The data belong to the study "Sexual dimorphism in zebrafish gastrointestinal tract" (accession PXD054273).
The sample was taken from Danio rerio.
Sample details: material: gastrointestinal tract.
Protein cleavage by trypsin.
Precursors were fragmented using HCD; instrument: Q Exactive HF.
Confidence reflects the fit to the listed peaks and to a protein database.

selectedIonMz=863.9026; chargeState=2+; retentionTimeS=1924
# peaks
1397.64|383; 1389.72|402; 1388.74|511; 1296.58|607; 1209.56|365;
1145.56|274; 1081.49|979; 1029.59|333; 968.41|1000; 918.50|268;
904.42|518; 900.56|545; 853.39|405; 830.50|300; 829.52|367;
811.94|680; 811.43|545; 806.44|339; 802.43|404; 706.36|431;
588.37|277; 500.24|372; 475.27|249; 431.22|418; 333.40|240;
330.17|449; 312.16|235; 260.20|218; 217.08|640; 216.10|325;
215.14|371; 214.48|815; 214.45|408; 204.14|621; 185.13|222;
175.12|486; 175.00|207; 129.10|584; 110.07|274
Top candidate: TDITSQLDM(ox)SGSNSVR
How sure: 0.99
Calculated mass: 1725.7839 Da; Backbone bonds with an ion: 10 of 15; Source protein: Si:dkey-256h2.1 (si:dkey-256h2.1, F1Q727); Protein positions: 618-633; Organism: Danio rerio; Neutral mass: 1725.791 Da
Identified fragments: 175.12 is y1+, 215.14 is internal IT, 216.10 is internal SQ, 217.08 is b2+, 312.16 is b3-H2O+, 330.17 is b3+, 431.22 is b4+, 475.27 is y4+, 500.24 is b5-H2O+, 706.36 is y7+, 853.39 is y8+, 904.42 is y9-CH4SO+, 968.41 is y9+, 1081.49 is y10+, 1145.56 is y11-CH4SO+, 1209.56 is y11+, 1296.58 is y12+, 1397.64 is y13+